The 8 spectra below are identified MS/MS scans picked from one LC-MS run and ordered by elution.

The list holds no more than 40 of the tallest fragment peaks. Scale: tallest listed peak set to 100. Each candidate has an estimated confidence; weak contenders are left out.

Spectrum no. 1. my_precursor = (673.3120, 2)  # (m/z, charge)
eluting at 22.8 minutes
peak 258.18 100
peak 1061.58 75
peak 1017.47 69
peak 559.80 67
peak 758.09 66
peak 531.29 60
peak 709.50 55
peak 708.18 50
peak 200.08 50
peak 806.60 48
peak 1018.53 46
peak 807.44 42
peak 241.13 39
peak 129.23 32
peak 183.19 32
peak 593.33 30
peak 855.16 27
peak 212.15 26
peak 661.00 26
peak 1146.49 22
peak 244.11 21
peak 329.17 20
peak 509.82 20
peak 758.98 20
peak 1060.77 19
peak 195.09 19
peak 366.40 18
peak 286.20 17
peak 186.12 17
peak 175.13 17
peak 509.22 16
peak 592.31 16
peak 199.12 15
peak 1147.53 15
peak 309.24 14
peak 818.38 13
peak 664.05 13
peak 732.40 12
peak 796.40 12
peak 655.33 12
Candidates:
1) AQEPLVDGCSGGGR, 90%
Fragment matches: {"y_1": 175.13, "b_2": 200.08, "b_3": 329.17, "y_11^2": 509.22, "y_7": 593.33, "p-H2O^2": 664.05, "y_8": 708.18, "y_11": 1017.47, "y_11 iso1": 1018.53, "y_12": 1146.49, "y_12 iso1": 1147.53}

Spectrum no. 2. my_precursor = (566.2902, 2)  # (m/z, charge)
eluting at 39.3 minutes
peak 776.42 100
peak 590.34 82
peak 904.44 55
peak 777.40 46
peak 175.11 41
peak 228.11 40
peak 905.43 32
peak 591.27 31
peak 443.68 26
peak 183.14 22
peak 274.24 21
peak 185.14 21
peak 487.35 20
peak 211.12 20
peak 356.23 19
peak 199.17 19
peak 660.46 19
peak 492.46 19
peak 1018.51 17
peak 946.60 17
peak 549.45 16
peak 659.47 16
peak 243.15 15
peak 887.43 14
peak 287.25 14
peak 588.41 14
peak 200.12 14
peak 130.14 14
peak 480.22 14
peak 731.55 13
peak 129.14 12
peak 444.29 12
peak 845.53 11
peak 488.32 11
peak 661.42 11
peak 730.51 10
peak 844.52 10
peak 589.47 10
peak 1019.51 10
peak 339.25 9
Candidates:
1) LNQWCNVVR, 90%
Fragment matches: {"y_1": 175.11, "b_2-NH3": 211.12, "b_2": 228.11, "y_2": 274.24, "b_3-NH3": 339.25, "b_3": 356.23, "y_4": 487.35, "y_5": 590.34, "y_5 iso1": 591.27, "y_6": 776.42, "y_6 iso1": 777.40, "y_7-NH3": 887.43, "y_7": 904.44, "y_7 iso1": 905.43, "y_8": 1018.51, "y_8 iso1": 1019.51}

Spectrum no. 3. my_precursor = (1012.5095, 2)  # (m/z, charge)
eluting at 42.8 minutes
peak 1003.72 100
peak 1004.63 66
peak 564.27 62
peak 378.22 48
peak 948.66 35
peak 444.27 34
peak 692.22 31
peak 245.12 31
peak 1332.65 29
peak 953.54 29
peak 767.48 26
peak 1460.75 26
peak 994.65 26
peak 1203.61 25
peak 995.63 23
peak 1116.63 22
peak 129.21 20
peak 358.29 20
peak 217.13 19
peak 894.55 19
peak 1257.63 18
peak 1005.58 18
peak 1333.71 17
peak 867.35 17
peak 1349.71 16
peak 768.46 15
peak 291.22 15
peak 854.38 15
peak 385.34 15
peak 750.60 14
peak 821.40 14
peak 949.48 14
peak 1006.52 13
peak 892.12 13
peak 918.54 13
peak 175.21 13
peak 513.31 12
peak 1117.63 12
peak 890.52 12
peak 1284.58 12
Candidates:
1) [+42.0106]-ACARPLISVYSEKGESSGK, 90%
Fragment matches: {"y_1-H2O": 129.21, "b_2": 217.13, "y_3": 291.22, "y_4": 378.22, "b_4": 444.27, "a_5": 513.31, "y_6": 564.27, "y_7": 692.22, "b_7": 767.48, "b_7 iso1": 768.46, "y_8": 821.40, "b_8": 854.38, "y_9-H2O": 890.52, "b_9": 953.54, "p-H2O^2": 1003.72, "b_10": 1116.63, "b_10 iso1": 1117.63, "b_11": 1203.61, "y_12": 1257.63, "b_12": 1332.65, "b_12 iso1": 1333.71, "b_13": 1460.75}

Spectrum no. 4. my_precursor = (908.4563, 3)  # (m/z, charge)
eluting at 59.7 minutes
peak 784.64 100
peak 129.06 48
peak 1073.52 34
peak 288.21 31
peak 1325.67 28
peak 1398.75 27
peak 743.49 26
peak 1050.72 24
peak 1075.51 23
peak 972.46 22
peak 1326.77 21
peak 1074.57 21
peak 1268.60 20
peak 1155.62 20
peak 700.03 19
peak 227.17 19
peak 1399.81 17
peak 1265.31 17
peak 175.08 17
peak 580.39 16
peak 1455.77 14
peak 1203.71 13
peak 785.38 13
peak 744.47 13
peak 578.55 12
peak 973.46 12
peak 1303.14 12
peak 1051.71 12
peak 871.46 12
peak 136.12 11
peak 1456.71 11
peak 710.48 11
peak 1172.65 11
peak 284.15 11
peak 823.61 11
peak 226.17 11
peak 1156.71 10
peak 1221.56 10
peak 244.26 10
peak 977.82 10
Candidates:
1) GLSRQPALSAACLGPEVTTQYGGQYR, 90%
Fragment matches: {"imm Y": 136.12, "y_1": 175.08, "b_12^2": 578.55, "y_5": 580.39, "y_12^2": 700.03, "b_7": 710.48, "y_6": 743.49, "y_6 iso1": 744.47, "y_14^2": 784.64, "b_8": 823.61, "y_7": 871.46, "y_8": 972.46, "y_8 iso1": 973.46, "y_9": 1073.52, "y_9 iso1": 1074.57, "b_12 or y_22^2": 1155.62, "y_10": 1172.65, "b_14": 1325.67, "b_14 iso1": 1326.77, "y_12": 1398.75, "y_12 iso1": 1399.81, "y_13": 1455.77, "y_13 iso1": 1456.71}

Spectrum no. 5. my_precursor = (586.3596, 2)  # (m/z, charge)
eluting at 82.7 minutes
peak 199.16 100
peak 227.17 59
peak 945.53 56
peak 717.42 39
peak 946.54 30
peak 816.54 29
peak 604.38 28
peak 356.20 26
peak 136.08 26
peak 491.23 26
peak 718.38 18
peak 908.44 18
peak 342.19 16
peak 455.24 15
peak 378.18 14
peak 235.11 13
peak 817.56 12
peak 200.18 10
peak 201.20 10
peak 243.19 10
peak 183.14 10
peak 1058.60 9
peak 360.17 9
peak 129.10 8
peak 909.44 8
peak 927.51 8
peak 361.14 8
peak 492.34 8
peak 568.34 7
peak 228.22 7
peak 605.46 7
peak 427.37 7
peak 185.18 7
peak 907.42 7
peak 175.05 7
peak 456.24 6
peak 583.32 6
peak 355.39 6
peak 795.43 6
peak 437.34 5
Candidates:
1) LLEVIILQCK, 90%
Fragment matches: {"y_1-H2O": 129.10, "a_2": 199.16, "b_2": 227.17, "b_3": 356.20, "y_3-H2O": 360.17, "y_3": 378.18, "a_4": 427.37, "b_4-H2O": 437.34, "b_4": 455.24, "b_4 iso1": 456.24, "y_4": 491.23, "y_4 iso1": 492.34, "b_5": 568.34, "y_5": 604.38, "y_5 iso1": 605.46, "y_6": 717.42, "y_6 iso1": 718.38, "y_7": 816.54, "y_7 iso1": 817.56, "y_8-H2O": 927.51, "y_8": 945.53, "y_8 iso1": 946.54, "y_9": 1058.60}

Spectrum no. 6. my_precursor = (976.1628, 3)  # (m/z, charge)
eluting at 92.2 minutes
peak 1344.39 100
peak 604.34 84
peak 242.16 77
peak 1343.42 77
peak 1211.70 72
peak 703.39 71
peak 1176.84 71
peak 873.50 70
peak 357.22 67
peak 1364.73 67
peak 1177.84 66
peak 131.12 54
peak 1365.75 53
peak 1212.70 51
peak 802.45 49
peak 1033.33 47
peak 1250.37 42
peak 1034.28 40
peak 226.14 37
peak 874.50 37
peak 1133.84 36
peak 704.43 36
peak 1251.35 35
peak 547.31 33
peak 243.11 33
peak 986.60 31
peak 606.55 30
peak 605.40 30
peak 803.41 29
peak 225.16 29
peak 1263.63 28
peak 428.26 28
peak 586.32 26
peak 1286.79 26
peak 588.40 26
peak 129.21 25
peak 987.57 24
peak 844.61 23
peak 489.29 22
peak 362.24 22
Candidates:
1) LQDAFSSIGQSCHLDLPQIAVVGGQSAGK, 90%
Fragment matches: {"y_1-H2O or y_3-H2O^2": 129.21, "b_2-NH3": 225.16, "b_2": 242.16, "b_3": 357.22, "y_4": 362.24, "b_4": 428.26, "y_6": 547.31, "y_7-H2O": 586.32, "y_7": 604.34, "y_7 iso1": 605.40, "y_13^2": 606.55, "y_8": 703.39, "y_8 iso1": 704.43, "y_9": 802.45, "y_9 iso1": 803.41, "y_10": 873.50, "y_10 iso1": 874.50, "y_11": 986.60, "y_11 iso1": 987.57, "y_21^2": 1033.33, "y_24^2": 1176.84, "y_13": 1211.70, "y_13 iso1": 1212.70, "y_25^2": 1250.37, "y_27^2": 1343.42}

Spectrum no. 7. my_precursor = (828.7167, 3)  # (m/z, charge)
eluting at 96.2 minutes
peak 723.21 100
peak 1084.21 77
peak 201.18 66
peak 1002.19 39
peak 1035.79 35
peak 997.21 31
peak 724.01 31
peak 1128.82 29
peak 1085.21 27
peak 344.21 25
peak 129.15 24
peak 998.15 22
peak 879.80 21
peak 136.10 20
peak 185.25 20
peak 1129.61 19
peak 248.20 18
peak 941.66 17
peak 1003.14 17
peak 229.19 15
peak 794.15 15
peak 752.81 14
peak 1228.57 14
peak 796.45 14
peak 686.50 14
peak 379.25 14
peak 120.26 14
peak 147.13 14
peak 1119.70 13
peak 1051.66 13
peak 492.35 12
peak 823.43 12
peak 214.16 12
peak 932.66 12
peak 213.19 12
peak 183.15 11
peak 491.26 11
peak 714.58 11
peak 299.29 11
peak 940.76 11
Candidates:
1) DIDFLKEEEHDCFLEEIMTK, 90%
Fragment matches: {"imm F": 120.26, "y_1-H2O": 129.15, "y_1": 147.13, "a_2": 201.18, "b_2": 229.19, "y_2": 248.20, "b_3": 344.21, "y_3": 379.25, "b_4": 491.26, "y_4": 492.35, "b_11^2": 686.50, "y_17^3 or b_6-H2O": 714.58, "y_18^3": 752.81, "b_15^2": 932.66, "b_16^2": 997.21, "y_18^2": 1128.82, "y_10": 1228.57}

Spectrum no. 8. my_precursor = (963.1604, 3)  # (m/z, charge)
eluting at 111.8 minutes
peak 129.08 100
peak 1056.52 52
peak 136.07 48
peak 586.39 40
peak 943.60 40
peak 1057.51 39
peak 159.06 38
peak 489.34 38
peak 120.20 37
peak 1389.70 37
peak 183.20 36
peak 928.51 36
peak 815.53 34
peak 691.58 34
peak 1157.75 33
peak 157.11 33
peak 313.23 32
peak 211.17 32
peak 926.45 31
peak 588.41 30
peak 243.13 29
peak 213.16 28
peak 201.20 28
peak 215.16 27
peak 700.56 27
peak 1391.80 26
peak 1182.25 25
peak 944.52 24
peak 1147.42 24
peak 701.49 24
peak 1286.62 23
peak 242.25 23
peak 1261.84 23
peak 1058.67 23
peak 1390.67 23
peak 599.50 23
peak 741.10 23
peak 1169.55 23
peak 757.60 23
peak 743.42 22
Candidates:
1) AIQTEKEQQIETVCETIQNLVDNIK, 90%
Fragment matches: {"y_1-H2O": 129.08, "a_2": 157.11, "y_2-H2O": 242.25, "y_2-NH3": 243.13, "b_3": 313.23, "y_4": 489.34, "y_5": 588.41, "b_12-H2O^2": 691.58, "b_12^2": 700.56, "y_6": 701.49, "b_13-H2O^2": 741.10, "y_7": 815.53, "b_8": 928.51, "y_8": 943.60, "y_8 iso1": 944.52, "b_9 or y_9": 1056.52, "y_10": 1157.75, "b_10": 1169.55, "y_11": 1286.62, "y_12": 1389.70, "y_12 iso1": 1390.67}

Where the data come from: The origin of the sample is Homo sapiens. The study asks whether the two splice isoforms of CDC42, the ubiquitous (CDC42u) and the brain isoform (CDC42b), bind different partners. GFP-tagged constitutively active forms of each isoform, and a GFP-only control, were expressed in HEK cells and pulled down with GFP-Trap beads. Co-precipitated proteins were identified by LC-MS/MS with 4 replicates per condition. Sample details: strain: HEK; material: cell lysate; extract: GFP-Trap immunoprecipitation, on-bead trypsin/LysC digest; time: 2 days after transfection. Cleavage enzyme: trypsin. Run on Orbitrap Fusion, fragmented with HCD. Fragments were measured at unit resolution, so match them within 0.5 m/z.